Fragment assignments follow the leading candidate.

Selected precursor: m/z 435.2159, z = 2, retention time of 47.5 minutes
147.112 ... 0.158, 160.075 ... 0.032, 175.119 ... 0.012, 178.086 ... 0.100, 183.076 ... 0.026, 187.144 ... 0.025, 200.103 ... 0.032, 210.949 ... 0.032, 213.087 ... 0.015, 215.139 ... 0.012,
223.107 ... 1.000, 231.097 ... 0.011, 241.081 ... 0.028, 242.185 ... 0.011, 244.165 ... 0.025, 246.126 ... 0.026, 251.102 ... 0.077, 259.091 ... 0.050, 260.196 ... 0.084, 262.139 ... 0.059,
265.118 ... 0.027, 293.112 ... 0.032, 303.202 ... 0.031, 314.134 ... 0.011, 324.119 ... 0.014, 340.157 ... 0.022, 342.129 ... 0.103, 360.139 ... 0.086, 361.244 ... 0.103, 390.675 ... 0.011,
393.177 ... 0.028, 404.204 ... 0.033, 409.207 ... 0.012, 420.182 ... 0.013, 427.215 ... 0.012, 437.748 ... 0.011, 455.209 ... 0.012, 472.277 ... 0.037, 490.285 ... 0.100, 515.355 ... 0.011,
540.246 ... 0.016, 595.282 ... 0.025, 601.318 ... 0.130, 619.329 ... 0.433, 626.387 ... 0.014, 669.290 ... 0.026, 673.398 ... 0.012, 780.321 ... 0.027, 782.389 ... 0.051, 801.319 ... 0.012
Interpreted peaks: 147.112 is y1; 187.144 is internal-TL-CO; 213.087 is internal-ET-H2O; 215.139 is internal-TL; 223.107 is a2; 231.097 is internal-ET; 241.081 is internal-EE-H2O; 242.185 is y2-H2O; 251.102 is b2; 259.091 is internal-EE; 260.196 is y2; 265.118 is internal-YE-CO; 293.112 is internal-YE; 342.129 is internal-EET-H2O; 360.139 is internal-EET; 361.244 is y3; 472.277 is y4-H2O; 490.285 is y4; 601.318 is y5-H2O; 619.329 is y5; 782.389 is y6
Rank 1: SYEETLK
How sure: 0.99
Alternative assignments: none
Elemental formula: C38H60N8O15
Theoretical neutral mass: 868.4178 Da
Mass error: -0.7 ppm
Bond coverage: 6 of 6
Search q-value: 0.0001
From protein: histidine kinase (B9G79_10630, A0A1Z3N946)
Location: 134-140
Taxon: Bdellovibrio bacteriovorus
Precursor neutral mass: 868.417 Da

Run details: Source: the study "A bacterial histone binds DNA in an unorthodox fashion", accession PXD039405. Experimental condition: organism: Bdellovibrio bacteriovorus; material: cells; extract: whole cell extract; method: Q Exactive, HCD, 120 min gradient. Digestion protease: trypsin. The fragments were produced by HCD.